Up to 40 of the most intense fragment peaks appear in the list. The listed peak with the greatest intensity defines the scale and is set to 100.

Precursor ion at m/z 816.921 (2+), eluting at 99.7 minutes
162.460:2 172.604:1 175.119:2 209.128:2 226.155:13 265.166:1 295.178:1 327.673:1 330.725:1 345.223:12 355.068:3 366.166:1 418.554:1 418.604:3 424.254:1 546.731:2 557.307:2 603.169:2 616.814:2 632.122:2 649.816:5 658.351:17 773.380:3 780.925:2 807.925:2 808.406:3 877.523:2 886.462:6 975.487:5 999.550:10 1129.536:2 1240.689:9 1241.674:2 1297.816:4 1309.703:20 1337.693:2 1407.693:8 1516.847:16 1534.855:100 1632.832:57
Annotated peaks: 175.119 [y1 +R] | 345.223 [y3 +GL] | 557.307 [y5 +PD] | 658.351 [y6 +T] | 773.380 [y7 +D] | 886.462 [y8 +L] | 999.550 [y9 +L] | 1240.689 [y11 +LQ] | 1407.693 [y12 +S(+79.97)] | 226.155 [b2 +KP] | 975.487 [b8] | 1309.703 [y12-98] | 209.128 [b2-17] | 295.178 [b3-98] | 877.523 [b8-98] | 807.925 [precursor-18^2] | 808.406 [precursor-17^2] | 1632.832 [precursor]
Matches:
  KPS(+79.97)LQLLDTPDGLR - 90%
  PKS(+79.97)LQLLDTPDGLR - 10%
The peaks leave doubt about the order of one residue pair.
Mods: phosphorylation on S3
Formula: C68H118N19O25P
Calculated monoisotopic mass: 1631.8284 Da
Share of listed intensity explained: 52%
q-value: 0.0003
Protein match: Synaptotagmin-12-like (LOC113043202, A0A6P6JEJ3)
Protein positions: 95-108
Neutral mass: 1631.827 Da
Order taken from the database: K1-P2, L4-Q5, P10-D11, G12-L13

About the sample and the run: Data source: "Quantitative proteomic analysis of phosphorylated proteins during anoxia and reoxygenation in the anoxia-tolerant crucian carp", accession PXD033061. Sample: Carassius carassius. The sample: material: brain; extract: phosphopeptides (TiO2 enrichment). Proteolytic enzyme: trypsin. Instrument = Q Exactive.